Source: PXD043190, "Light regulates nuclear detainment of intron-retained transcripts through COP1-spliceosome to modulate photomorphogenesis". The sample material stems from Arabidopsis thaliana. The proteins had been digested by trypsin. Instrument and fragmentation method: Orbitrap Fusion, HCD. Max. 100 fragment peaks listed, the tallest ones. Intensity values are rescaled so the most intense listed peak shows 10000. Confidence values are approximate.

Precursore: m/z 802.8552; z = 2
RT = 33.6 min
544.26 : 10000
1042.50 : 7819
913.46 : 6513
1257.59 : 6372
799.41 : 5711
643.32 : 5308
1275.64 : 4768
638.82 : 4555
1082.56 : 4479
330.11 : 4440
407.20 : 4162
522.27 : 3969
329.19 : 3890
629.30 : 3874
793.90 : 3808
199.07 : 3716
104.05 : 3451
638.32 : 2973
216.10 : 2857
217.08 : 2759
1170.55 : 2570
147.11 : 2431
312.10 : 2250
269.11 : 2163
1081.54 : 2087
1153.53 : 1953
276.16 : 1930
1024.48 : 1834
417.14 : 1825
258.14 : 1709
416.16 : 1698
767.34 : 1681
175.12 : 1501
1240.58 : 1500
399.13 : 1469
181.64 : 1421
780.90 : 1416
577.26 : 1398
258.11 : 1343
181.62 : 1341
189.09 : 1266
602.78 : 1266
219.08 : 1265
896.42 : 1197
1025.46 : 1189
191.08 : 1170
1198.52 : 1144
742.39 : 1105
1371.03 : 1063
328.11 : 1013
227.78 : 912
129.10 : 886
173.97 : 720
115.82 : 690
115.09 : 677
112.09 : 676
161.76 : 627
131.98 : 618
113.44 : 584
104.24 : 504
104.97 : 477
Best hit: ESMSQENGVVHMEK
Conf.: confident
Elemental formula: C64H105N19O25S2
Calculated mass: 1603.6970 Da
Order not shown by the fragments: E1-S2
Matched peaks:
544.26: y4
1042.50: y9
913.46: y8
1257.59: y11
799.41: y7
643.32: y5
330.11: b3-H2O
407.20: y3
629.30: y11²⁺
199.07: b2-H2O
104.05: imm M
216.10: int SQ
217.08: b2
1170.55: y10
147.11: y1
269.11: int HM
1153.53: y10-NH3
276.16: y2
1024.48: y9-H2O
417.14: b4-H2O
258.14: y2-H2O
577.26: y10-NH3²⁺
258.11: int QE
189.09: a2
219.08: int SM
191.08: int SM-CO
1198.52: b11
742.39: y6
129.10: y1-H2O